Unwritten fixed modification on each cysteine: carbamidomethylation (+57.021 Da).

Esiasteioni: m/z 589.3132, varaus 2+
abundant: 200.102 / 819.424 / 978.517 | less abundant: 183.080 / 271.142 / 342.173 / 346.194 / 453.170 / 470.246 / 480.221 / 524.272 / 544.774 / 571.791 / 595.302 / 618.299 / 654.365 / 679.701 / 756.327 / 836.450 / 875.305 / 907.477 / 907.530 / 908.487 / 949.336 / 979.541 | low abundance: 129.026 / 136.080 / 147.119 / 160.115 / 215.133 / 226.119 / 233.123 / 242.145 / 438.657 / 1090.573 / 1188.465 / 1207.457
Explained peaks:
mz,ion
200.102,b2
271.142,b3
342.173,b4
524.272,y4
595.302,y5
654.365,b7
819.424,y7-17
836.450,y7
907.477,y8
978.517,y9
Peptide call: AQAAQLAYDVK 0.99
Modifications: none; Chemical formula: C52H84N14O17; Monoisotopic mass: 1176.6139 Da; Precursor mass error: -1.7 ppm; Intensity explained: 49%; Cleavages seen: 5 of 10; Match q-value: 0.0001; Observed mass: 1176.612 Da

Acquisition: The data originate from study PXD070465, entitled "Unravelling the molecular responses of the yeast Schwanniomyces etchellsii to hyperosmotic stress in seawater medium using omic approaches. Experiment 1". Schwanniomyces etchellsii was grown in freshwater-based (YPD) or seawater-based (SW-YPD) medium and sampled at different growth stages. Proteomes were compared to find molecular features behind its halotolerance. The sample: organism: Schwanniomyces etchellsii; strain: CECT 11406; material: yeast cells. Cleaved with trypsin. The measurements were made on TripleTOF 6600+.